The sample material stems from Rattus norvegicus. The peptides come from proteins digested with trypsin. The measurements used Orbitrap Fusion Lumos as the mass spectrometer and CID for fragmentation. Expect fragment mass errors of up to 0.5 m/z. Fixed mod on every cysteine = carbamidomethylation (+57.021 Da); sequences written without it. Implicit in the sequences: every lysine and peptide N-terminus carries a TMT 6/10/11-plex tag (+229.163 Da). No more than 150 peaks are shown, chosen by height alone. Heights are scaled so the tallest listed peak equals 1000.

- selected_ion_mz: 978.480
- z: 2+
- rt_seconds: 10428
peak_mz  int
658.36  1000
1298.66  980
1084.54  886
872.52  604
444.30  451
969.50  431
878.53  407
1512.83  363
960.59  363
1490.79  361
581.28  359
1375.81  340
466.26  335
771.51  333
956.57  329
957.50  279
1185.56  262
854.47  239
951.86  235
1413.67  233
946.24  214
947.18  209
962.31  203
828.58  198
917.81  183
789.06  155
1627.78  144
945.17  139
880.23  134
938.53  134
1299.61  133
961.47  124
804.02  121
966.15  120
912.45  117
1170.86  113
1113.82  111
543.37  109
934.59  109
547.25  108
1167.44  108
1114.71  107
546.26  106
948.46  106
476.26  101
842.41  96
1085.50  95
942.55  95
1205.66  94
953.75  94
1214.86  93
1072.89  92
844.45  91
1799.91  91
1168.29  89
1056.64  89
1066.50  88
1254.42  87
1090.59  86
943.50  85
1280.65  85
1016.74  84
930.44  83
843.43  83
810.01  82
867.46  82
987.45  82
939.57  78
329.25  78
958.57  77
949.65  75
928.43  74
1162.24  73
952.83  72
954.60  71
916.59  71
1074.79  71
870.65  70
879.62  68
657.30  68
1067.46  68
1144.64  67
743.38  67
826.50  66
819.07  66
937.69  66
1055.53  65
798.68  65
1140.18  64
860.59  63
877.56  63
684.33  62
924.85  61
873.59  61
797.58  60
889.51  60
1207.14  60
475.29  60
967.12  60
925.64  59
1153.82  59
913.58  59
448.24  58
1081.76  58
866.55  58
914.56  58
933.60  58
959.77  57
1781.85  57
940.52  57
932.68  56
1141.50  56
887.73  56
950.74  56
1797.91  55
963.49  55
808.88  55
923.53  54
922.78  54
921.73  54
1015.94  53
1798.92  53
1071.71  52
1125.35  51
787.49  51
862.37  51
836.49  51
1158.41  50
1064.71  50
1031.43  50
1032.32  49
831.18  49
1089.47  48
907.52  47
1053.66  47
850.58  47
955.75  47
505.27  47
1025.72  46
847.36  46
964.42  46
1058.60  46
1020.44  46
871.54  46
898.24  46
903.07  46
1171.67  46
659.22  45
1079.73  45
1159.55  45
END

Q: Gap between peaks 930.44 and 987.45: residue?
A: Gap 57.01: glycine (G), residue mass 57.02.

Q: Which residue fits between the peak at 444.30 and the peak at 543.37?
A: Gap of 99.07 observed, consistent with residue mass 99.07 for valine (V).

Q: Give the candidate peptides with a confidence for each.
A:
#1 VDVDLTPGSFDDQYR [almost certain, 99%]

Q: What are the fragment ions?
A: 329.25: b1; 444.30: b2; 448.24: y3-H2O; 466.26: y3; 543.37: b3; 581.28: y4; 658.36: b4; 659.22: b4 isotope; 771.51: b5; 843.43: y6; 844.45: a6; 854.47: b6-H2O; 872.52: b6; 873.59: b6 isotope; 912.45: y7-H2O; 913.58: y7-H2O isotope; 930.44: y7; 969.50: precursor-H2O++; 987.45: y8; 1066.50: y9-H2O; 1084.54: y9; 1085.50: y9 isotope; 1185.56: y10; 1280.65: y11-H2O; 1298.66: y11; 1299.61: y11 isotope; 1375.81: b11; 1413.67: y12; 1490.79: b12; 1512.83: y13; 1627.78: y14; 1781.85: b14

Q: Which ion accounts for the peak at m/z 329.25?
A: m/z 329.25 is due to b1, that is, the first residue (V), charge 1+.